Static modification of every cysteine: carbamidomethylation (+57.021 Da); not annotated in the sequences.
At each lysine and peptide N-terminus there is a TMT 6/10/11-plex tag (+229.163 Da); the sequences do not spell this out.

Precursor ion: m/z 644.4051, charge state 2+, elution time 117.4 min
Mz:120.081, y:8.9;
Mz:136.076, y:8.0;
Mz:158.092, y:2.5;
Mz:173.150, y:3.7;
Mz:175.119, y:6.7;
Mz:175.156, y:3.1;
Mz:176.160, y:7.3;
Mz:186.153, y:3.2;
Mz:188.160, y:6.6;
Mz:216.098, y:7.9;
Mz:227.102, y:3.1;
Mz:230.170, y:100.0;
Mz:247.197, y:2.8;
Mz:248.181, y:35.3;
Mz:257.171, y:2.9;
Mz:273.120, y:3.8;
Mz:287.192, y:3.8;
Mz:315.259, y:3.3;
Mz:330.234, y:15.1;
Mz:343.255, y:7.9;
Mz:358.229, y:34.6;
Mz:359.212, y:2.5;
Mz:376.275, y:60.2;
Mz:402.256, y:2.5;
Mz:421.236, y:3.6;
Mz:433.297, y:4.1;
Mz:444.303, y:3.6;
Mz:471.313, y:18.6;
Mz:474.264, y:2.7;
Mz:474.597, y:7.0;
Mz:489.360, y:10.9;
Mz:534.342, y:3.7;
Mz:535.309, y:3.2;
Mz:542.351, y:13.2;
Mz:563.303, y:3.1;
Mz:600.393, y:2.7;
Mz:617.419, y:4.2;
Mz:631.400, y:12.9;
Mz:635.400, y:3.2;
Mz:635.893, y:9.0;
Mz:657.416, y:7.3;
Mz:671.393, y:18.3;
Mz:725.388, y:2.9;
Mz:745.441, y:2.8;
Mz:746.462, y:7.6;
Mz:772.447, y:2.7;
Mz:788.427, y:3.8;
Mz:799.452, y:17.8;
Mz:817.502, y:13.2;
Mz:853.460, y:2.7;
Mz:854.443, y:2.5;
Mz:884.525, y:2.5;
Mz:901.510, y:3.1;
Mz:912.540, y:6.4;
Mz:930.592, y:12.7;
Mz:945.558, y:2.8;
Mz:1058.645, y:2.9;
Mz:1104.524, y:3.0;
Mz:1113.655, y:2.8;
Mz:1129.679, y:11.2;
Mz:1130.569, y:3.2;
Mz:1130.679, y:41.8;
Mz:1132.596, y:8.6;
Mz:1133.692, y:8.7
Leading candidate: QLAEQIK, high, 99%
Elemental formula: C52[13C]8H104N12[15N]2O16
Intensity explained: 53%
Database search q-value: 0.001
From protein: Protein sel-1 homolog 3 (SEL1L3, Q68CR1)
Location: 439-445
Taxon: Homo sapiens
Fragment assignments: 376.275 y1 | 489.360 y2 | 617.419 y3 | 746.462 y4 | 817.502 y5 | 358.229 b1 | 471.313 b2 | 542.351 b3 | 671.393 b4 | 799.452 b5 | 912.540 b6 | 600.393 y3-NH3 | 330.234 a1 | 635.400 p-H2O^2+ | 635.893 p-NH3^2+ | 230.170 tag ion

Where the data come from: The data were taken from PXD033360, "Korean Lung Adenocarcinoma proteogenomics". Sample source (organism): Homo sapiens. The sample: material: lung tissue; clinical group: never-smoker lung adenocarcinoma without EGFR or ALK alteration; extract: tryptic peptides, high-pH reversed-phase fraction, global proteome; fraction: 22. enzyme=trypsin. MS2 spectra: HCD, acquired on Q Exactive.